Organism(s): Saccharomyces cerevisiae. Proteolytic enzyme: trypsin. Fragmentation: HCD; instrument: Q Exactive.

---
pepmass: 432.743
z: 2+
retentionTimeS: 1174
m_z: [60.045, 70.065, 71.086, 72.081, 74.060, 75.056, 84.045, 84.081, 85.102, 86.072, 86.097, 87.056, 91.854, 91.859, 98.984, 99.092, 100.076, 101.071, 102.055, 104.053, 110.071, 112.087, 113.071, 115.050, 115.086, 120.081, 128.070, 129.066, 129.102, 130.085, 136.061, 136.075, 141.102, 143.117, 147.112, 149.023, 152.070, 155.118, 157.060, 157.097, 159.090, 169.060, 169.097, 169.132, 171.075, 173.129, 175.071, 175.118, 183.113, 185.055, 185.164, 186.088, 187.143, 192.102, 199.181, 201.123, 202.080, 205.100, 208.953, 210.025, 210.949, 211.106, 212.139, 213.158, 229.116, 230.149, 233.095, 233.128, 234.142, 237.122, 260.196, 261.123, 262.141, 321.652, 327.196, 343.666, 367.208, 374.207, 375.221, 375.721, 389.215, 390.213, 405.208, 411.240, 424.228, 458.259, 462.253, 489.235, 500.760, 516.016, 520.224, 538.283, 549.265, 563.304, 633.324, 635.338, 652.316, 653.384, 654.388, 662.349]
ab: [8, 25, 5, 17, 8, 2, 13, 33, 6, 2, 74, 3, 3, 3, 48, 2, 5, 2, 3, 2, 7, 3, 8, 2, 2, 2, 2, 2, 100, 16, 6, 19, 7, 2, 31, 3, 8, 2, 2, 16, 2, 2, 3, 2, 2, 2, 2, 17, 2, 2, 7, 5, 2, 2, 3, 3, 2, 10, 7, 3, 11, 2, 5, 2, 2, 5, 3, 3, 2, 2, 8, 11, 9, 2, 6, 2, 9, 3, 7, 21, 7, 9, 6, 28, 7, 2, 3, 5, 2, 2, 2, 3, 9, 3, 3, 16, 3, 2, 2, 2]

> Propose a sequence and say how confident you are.
TKPYLDK
Match confidence: 98%
Could also be: none found

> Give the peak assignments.
immonium P 70.07
a1 74.06
immonium K-NH3 84.08
immonium L/I 86.10
y1-H2O 129.10
y1-NH3 130.09
immonium Y 136.08
y1 147.11
b2-H2O 212.14
b2 230.15
b4-NH3++ 237.12
y2 262.14
b3 327.20
PYL internal 374.21
y3 375.22
KPY internal 389.22
parent-NH3++ 424.23
PYLD internal 489.24
y4 538.28
y5 635.34

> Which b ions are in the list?
b2 and b3.

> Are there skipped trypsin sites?
None present.

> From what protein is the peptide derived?
Reticulon-like protein 1 (RTN1, Q04947), residues 197 to 203.